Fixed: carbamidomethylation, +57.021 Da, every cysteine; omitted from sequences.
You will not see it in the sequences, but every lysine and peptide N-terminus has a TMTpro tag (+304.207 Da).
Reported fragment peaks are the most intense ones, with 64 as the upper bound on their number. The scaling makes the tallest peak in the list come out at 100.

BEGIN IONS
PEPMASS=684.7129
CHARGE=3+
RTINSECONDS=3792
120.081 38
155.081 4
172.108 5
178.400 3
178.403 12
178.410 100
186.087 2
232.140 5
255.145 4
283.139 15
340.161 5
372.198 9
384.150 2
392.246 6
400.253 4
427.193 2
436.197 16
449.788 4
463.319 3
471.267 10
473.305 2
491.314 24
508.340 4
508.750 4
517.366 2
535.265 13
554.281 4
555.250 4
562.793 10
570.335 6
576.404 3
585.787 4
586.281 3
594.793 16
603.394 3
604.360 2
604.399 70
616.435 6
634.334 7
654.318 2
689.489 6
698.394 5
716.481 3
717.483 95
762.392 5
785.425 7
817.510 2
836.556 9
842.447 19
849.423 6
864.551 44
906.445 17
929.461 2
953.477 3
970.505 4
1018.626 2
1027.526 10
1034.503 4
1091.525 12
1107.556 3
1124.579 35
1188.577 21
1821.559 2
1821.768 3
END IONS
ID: SVLLFPGQGSQVVGM[+15.9949]GR (prob. 99%)
Modified residues: oxidation on M15; Formula: C84[13C]7H151N23[15N]2O26S; Error: +0.5 ppm; Intensity explained: 77%; Cleavages seen: 14 of 16; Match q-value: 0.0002; Protein: Malonyl-CoA-acyl carrier protein transacylase, mitochondrial (MCAT, Q8IVS2); Position in protein: 63-79; Species: Homo sapiens; Cleavage: one end was not made by the enzyme
Peak annotations: {"y2": 232.140, "y4": 436.197, "y5": 535.265, "y6": 634.334, "y7": 762.392, "y8": 849.423, "y9": 906.445, "y10": 1034.503, "y11": 1091.525, "y12": 1188.577, "y12^2": 594.793, "b1": 392.246, "b2": 491.314, "b3": 604.399, "b4": 717.483, "b5": 864.551, "b7": 1018.626, "y4-CH4SO": 372.198, "y5-CH4SO": 471.267, "y6-CH4SO": 570.335, "y7-CH4SO": 698.394, "y8-CH4SO": 785.425, "y9-CH4SO": 842.447, "y10-CH4SO": 970.505, "y10-H2O^2": 508.750, "y11-CH4SO": 1027.526, "y12-CH4SO": 1124.579, "y12-CH4SO^2": 562.793, "y12-H2O^2": 585.787, "y12-NH3^2": 586.281, "b2-H2O": 473.305, "a2": 463.319, "a3": 576.404, "a4": 689.489, "a5": 836.556, "int PG": 155.081, "int GQ": 186.087, "int PGQ": 283.139, "int PGQG": 340.161, "int PGQGS": 427.193, "int PGQGSQ": 555.250, "immonium F": 120.081}

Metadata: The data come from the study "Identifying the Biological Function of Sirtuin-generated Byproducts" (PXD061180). The origin of the sample is Homo sapiens. Conditions of this sample: strain: HCT116; material: cell lysate; extract: soluble fraction after 48-58 °C heat gradient; multiplexed treatments: water control, O-acetyl-ADP-ribose, ADP-ribose, nicotinamide, NAD, AMP (1 mM each). Digestion was done with trypsin. Recorded with HCD fragmentation (instrument: Orbitrap Fusion Lumos).